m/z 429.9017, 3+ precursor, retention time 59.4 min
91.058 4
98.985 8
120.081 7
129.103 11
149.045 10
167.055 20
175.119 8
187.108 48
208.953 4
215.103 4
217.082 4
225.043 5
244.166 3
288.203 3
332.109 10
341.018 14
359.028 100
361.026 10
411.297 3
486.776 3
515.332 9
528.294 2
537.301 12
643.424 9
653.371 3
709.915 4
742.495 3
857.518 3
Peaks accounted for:
- y1 +R, 175.119
- y2 +I, 288.203
- y4 +NI, 515.332
- y5 +K, 643.424
- y6 +V, 742.495
- y7 +D, 857.518
- y8^2 +D, 486.776
- y9^2 +T, 537.301
- b2 +DV, 215.103
- y9-H2O^2, 528.294
- a2, 187.108
- int. TDD, 332.109
Match: DVTDDVKNIIR (0.99)
Molecular formula: C54H94N16O20; Theoretical neutral mass: 1286.6830 Da; Bonds covered: 8 of 10; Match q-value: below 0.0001; Source protein: RecQ-like DNA helicase BLM (Blm, O88700); Residues: 1084-1094; Precursor neutral mass: 1286.683 Da

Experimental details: The sample was obtained from Mus musculus. Experimental condition: material: nuclear extract; extract: GFP-trap immunoprecipitate. Digestion was done with trypsin. The instrument in this experiment was Q Exactive HF-X; ions were fragmented by HCD.